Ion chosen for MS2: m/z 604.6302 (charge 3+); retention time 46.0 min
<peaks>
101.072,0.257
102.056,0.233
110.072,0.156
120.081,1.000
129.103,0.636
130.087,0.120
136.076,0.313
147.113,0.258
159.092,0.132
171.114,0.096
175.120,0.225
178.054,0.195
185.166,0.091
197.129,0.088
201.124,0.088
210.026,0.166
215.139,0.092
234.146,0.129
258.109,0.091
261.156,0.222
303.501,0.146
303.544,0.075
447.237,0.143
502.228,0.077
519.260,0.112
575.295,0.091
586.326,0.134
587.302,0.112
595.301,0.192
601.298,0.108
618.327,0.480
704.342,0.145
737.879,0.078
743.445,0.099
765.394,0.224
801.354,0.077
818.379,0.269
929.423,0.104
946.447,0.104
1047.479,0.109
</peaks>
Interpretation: KFENVFTQNEQWNK
Confidence: confident
Calculated monoisotopic mass: 1810.8638 Da | Intensity explained: 67% | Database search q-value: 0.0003 | Protein match: Aconitate hydratase (acnA, A0ABT6TQS6) | Measured neutral mass: 1810.869 Da | Order not fixed by the main ion series: K1-N4
Peak assignments:
m/z 101.072: imm Q
m/z 102.056: imm E
m/z 120.081: imm F
m/z 129.103: y1-18
m/z 130.087: y1-17
m/z 147.113: y1
m/z 159.092: imm W
m/z 258.109: EQ internal
m/z 261.156: y2
m/z 447.237: y3
m/z 502.228: b4-17
m/z 519.260: b4
m/z 575.295: y4
m/z 601.298: b5-17
m/z 618.327: b5
m/z 704.342: y5
m/z 765.394: b6
m/z 801.354: y6-17
m/z 818.379: y6
m/z 929.423: y7-17
m/z 946.447: y7
m/z 1047.479: y8

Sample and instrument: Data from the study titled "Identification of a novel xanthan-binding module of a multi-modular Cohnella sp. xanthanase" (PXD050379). Taxonomy: Cohnella sp. The sample: strain: 56 VKM B-36720; genome: JAZDQE000000000; material: culture supernatant (secretome); extract: in-gel tryptic digest. The protein sample was treated with trypsin for digestion. MS2 spectra: HCD, acquired on Q Exactive HF.